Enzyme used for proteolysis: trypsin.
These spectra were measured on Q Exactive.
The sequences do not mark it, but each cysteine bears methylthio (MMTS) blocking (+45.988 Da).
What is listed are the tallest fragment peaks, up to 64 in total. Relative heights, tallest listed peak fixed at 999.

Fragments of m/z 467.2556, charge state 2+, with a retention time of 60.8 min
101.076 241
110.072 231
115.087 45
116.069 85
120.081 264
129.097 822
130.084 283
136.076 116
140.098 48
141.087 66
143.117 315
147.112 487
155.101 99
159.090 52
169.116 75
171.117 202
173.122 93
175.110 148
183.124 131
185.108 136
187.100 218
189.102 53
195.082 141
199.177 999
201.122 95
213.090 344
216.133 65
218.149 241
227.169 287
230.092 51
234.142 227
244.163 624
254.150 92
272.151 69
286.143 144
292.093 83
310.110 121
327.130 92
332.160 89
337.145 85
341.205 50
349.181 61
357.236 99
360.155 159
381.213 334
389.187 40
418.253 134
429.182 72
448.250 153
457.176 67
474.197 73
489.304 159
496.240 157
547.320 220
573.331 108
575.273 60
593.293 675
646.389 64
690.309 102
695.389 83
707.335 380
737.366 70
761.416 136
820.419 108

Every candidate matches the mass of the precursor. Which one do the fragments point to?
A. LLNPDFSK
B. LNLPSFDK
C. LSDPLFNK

A fits best. Matching the b and y ions to the spectrum gives 7 for A, 4 for B and 3 for C.

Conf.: 0.99
Fragment matches: 120.081 imm. F; 147.112 y1; 216.133 y2-H2O; 234.142 y2; 327.130 NPD internal; 360.155 PDF internal; 381.213 y3; 474.197 NPDF internal; 496.240 y4; 593.293 y5; 690.309 y6-NH3; 707.335 y6; 820.419 y7
Likely interfering peptide: GLDVVVSSR, charge 2, m/z 466.26; its peaks: 349.181 y3; 448.250 y4; 547.320 y5; 646.389 y6; 761.416 y7